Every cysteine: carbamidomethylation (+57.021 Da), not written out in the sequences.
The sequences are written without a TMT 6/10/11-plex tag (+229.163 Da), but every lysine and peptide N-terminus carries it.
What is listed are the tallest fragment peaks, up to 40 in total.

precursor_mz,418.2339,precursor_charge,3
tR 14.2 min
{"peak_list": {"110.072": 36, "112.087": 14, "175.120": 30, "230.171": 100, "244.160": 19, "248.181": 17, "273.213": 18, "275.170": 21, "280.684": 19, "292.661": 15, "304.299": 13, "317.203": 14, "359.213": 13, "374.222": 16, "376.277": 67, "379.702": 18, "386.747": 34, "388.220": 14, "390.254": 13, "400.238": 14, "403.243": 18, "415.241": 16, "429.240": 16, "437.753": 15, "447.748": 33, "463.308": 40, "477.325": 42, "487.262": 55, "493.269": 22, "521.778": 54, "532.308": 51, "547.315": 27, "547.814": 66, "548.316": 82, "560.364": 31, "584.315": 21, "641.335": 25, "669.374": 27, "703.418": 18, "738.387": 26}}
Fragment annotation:
y1: 175.120
y4: 487.262
y5: 584.315
y5^2: 292.661
y6: 641.335
y7: 738.387
b1: 317.203
b5: 669.374
b2-H2O: 400.238
a2: 390.254
imm(R-NH3): 112.087
cleaved tag: 230.171
Proposed peptide: STPPGPPNTR
Reliability: near certain, 99%
Calculated mass: 1251.6774 Da; Precursor error: +1.9 ppm; Matched intensity: 30%; Backbone bonds with an ion: 6 of 9; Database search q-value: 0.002; Residues the ladder does not order: T2-P3, P7-T9

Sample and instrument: Sample: Rattus norvegicus. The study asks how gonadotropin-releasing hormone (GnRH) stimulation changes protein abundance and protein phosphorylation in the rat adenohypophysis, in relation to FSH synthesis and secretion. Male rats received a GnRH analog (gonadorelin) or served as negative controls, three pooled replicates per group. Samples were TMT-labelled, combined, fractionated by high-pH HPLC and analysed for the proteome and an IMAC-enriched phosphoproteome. Recorded for this sample: material: adenohypophysis; multiplexed conditions: negative control and GnRH (gonadorelin) treated. Digest: trypsin. Instrument and fragmentation method: Q Exactive HF, HCD.